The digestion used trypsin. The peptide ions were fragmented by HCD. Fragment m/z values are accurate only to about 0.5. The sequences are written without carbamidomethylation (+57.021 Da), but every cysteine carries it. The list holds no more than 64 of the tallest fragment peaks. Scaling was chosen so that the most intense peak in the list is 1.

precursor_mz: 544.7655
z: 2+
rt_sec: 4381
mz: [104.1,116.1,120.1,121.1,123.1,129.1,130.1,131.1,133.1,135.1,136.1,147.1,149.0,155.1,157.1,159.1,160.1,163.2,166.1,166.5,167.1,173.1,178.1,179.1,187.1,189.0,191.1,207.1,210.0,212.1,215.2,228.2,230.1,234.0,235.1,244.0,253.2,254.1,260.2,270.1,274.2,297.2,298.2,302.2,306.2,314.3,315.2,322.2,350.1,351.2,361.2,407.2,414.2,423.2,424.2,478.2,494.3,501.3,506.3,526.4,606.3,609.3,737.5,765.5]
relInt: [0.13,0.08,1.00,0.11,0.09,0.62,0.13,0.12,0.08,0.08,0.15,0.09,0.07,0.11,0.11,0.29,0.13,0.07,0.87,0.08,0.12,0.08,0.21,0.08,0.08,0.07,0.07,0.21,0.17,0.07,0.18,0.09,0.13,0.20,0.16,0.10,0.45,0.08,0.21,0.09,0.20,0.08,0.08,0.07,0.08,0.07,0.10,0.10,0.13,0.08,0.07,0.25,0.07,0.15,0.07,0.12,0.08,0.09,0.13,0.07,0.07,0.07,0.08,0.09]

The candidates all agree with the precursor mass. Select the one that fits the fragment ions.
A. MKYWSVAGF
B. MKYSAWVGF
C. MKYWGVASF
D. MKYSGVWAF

Chosen: C (MKYWGVASF).

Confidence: 0.99
Matched peaks: y1+ = 166.1, y2+ = 253.2, b2+ = 260.2, b4+ = 609.3, b6+ = 765.5, y1-NH3+ = 149.0, y3-H2O+ = 306.2, b3+ or y4+ = 423.2, imm. F = 120.1, imm. Y = 136.1, imm. W = 159.1